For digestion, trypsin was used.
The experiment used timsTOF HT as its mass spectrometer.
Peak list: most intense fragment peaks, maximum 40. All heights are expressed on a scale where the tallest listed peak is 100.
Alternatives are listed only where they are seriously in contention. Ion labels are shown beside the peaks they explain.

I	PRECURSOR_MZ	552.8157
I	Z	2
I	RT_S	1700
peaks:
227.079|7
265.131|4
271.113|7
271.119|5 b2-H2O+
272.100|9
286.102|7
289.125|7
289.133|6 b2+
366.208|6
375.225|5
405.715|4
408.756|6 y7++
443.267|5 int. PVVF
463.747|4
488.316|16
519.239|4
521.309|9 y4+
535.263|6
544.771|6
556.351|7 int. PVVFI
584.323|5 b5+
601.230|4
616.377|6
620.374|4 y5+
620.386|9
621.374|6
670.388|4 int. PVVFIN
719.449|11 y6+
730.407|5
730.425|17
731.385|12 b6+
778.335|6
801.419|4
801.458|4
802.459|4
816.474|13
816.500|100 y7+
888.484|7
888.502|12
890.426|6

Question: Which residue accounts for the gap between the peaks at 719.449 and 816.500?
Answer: Measured gap 97.051 versus residue mass 97.053: a match to proline (P).

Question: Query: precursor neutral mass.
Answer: 1103.617 Da [(m/z − 1.00728) × 2].

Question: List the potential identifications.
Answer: C[+57.0215]KPVVFINK
Match confidence: 99%
Not ruled out: n/a